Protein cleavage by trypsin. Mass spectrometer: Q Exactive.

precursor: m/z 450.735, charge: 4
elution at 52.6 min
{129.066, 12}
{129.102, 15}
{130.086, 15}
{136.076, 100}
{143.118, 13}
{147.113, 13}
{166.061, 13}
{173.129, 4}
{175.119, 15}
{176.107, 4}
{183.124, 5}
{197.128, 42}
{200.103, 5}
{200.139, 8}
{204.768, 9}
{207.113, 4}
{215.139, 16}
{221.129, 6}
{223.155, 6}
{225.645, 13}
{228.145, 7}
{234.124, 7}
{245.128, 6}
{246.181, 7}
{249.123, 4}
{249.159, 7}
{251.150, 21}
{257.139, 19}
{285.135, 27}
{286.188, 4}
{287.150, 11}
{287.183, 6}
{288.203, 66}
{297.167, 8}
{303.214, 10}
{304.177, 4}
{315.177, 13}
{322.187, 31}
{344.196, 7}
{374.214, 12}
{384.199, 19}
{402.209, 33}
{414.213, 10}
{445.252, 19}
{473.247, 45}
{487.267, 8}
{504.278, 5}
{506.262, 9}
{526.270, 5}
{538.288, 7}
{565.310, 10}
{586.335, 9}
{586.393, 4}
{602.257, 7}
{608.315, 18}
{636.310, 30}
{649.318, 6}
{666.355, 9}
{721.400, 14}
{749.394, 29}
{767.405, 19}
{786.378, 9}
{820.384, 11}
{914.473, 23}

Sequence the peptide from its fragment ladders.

Precursor at m/z 450.735 and 4+, hence neutral mass 1798.911 Da.

y series, read from the C-terminus, beginning at water plus a proton (19.018):
y1 147.113: +128.095 = K
y2 303.214: +156.101 = R
y4 565.310: +262.096 = possibly D + F, or M + M
y5 666.355: +101.045 = T
y6 767.405: +101.050 = T
y7 914.473: +147.068 = F
Gap between the last y ion and the whole peptide (MH+): 885.45 = a gap (residues unknown)

From the N-terminus, the b series, with one proton (1.007) as its origin:
b2 228.145: +227.138 = possibly A + R, or L/I + N, or Q + V
b3 315.177: +87.032 = S
b4 402.209: +87.032 = S
b5 473.247: +71.038 = A
b6 636.310: +163.063 = Y
b7 749.394: +113.084 = L/I

Joining the ladders at b 749.394 and y 914.473: 137.06 = H

Reading, N- to C-terminus: <227.138>SSAYLHFTT<262.096>RK (unresolved stretches are given as masses). I and L are not distinguished.

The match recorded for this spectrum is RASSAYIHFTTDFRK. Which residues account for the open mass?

RA accounts for the 227.138 gap (calc. 227.138).
DF accounts for the 262.096 gap (calc. 262.095).
The whole peptide comes to 1798.911 Da, against 1798.911 measured.

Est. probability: 99%
Peak identities: 147.113 [y1], 303.214 [y2], 225.645 [y3^2], 565.310 [y4], 666.355 [y5], 767.405 [y6], 914.473 [y7], 526.270 [y8^2], 228.145 [b2], 315.177 [b3], 402.209 [b4], 473.247 [b5], 636.310 [b6], 749.394 [b7], 129.102 [y1-H2O], 130.086 [y1-NH3], 286.188 [y2-NH3], 297.167 [b3-H2O], 287.183 [a3], 374.214 [a4], 445.252 [a5], 608.315 [a6], 721.400 [a7], 221.129 [FT-CO internal], 223.155 [IH-CO internal], 249.123 [FT internal], 251.150 [IH internal], 257.139 [HF-CO internal], 285.135 [HF internal], 304.177 [FR internal], 414.213 [YIH internal], 136.076 [imm(Y)]